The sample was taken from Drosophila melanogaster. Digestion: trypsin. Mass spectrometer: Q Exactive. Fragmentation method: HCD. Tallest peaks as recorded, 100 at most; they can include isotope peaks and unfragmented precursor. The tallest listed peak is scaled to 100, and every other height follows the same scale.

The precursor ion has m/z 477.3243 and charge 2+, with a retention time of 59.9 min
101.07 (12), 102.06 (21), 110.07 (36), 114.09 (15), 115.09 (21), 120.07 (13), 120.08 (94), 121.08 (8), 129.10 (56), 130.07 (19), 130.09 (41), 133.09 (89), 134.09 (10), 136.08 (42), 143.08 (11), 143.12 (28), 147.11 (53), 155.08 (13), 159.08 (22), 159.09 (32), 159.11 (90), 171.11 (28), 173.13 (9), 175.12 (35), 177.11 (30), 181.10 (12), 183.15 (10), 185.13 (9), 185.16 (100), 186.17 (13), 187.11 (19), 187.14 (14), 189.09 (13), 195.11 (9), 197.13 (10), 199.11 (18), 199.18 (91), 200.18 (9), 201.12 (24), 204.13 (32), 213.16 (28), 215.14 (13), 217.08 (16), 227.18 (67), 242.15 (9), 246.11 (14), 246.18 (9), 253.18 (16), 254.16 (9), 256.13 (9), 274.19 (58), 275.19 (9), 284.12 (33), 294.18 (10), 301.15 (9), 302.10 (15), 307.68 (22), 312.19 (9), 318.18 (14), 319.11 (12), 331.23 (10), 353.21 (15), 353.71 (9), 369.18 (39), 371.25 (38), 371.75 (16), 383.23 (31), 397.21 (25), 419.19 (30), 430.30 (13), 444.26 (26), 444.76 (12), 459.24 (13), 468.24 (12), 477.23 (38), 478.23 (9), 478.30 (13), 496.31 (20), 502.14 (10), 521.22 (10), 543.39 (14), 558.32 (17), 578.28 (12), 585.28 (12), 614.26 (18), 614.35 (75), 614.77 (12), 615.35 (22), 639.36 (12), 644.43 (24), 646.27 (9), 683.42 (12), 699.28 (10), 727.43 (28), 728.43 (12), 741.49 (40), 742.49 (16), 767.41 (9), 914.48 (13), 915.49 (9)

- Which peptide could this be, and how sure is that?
  VIPTIALVK - 0.99

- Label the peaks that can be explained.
  y1-H2O at 129.10, y1-NH3 at 130.09, y1 at 147.11, a2 at 185.16, a2 13C at 186.17, b2 at 213.16, y2 at 246.18, y7++ at 371.25, y7++ 13C at 371.75, y4 at 430.30, y5 at 543.39, y6 at 644.43, y7 at 741.49, y7 13C at 742.49

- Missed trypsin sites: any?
  Count: 0.

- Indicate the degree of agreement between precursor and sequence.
  Referenced to the computed m/z of 477.3233, the error is +2.0 ppm.